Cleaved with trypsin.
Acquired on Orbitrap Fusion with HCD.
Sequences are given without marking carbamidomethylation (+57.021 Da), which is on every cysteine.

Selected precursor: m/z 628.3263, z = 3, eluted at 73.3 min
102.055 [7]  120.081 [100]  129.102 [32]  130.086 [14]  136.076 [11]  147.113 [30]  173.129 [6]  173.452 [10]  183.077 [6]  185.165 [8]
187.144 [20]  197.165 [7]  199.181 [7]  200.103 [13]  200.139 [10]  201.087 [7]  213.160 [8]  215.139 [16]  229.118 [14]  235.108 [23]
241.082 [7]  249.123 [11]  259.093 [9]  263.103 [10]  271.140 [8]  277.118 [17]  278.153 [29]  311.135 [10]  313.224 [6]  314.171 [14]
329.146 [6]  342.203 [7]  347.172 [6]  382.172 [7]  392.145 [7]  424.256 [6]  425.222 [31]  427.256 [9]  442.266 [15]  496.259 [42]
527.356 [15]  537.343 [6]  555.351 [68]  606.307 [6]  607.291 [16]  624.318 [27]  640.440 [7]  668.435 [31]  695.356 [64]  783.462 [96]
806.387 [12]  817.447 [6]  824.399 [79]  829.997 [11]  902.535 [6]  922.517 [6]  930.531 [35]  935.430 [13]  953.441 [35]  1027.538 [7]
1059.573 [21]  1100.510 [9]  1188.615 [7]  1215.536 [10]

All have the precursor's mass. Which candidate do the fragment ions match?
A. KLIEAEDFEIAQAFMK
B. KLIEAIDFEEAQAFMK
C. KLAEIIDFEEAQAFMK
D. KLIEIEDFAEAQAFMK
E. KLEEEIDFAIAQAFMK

C

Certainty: 99%
Peak annotations:
120.081: imm F
783.462: b7+
824.399: y7+
555.351: b5+
695.356: y6+
496.259: y4+
953.441: y8+
930.531: b8+
129.102: y1-H2O+
425.222: y3+
668.435: b6+
147.113: y1+
278.153: y2+
624.318: y5+
235.108: internal-DF-CO
1059.573: b9+
277.118: internal-FE
607.291: y5-NH3+
442.266: b4+
527.356: a5+
314.171: internal-LAE
229.118: internal-ID
130.086: y1-NH3+
935.430: y8-H2O+
200.103: internal-AQ
806.387: y7-H2O+
249.123: internal-FE-CO
263.103: internal-DF
311.135: internal-EAQ-H2O
1215.536: y10+
259.093: internal-EE
1100.510: y9+
427.256: internal-LAEI
271.140: internal-AQA
201.087: internal-AE
102.055: imm E
392.145: internal-DFE
1188.615: b10+
241.082: internal-EE-H2O
342.203: internal-IID
640.440: a6+
313.224: b3+
183.077: internal-AE-H2O
424.256: b4-H2O+
537.343: b5-H2O+
347.172: internal-QAF
902.535: a8+
329.146: internal-EAQ